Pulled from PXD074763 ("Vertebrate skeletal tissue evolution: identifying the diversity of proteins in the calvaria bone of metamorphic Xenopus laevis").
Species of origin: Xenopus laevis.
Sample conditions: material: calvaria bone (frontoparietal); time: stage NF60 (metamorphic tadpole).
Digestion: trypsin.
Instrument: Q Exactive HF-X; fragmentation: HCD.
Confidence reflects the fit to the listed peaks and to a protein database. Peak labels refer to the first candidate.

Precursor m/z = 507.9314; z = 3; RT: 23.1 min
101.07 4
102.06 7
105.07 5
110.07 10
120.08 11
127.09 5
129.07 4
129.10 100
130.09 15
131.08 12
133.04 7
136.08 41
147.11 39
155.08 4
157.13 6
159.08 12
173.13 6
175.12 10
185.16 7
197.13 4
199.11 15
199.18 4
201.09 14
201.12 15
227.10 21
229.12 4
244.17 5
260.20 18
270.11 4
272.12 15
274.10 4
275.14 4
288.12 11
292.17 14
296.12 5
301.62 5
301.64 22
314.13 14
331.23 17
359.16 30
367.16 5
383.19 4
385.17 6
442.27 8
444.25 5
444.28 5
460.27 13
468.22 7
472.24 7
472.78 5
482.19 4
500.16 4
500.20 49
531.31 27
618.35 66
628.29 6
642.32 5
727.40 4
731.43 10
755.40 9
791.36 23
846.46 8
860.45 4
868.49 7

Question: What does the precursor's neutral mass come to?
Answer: 1520.772 Da, found by subtracting 1.00728 from the m/z and multiplying the difference by 3.

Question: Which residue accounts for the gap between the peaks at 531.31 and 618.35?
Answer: The interval measures 87.04 and matches serine (S), residue mass 87.03.

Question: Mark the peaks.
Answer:
147.11	y1
260.20	y2
331.23	y3
460.27	y4
531.31	y5
618.35	y6
731.43	y7
846.46	y8
292.17	b2
791.36	b7
129.10	y1-H2O
130.09	y1-NH3
275.14	b2-NH3
270.11	int. ESA-H2O
272.12	int. AEA
274.10	int. SAD
288.12	int. ESA
296.12	int. PES-H2O
314.13	int. PES
359.16	int. SAEA
385.17	int. PESA
500.20	int. PESAD
102.06	imm(E)
136.08	imm(Y)

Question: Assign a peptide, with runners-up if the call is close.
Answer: YKPESADLSAEAIK
Probability: 0.99

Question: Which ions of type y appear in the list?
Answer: y1, y2, y3, y4, y5, y6, y7 and y8.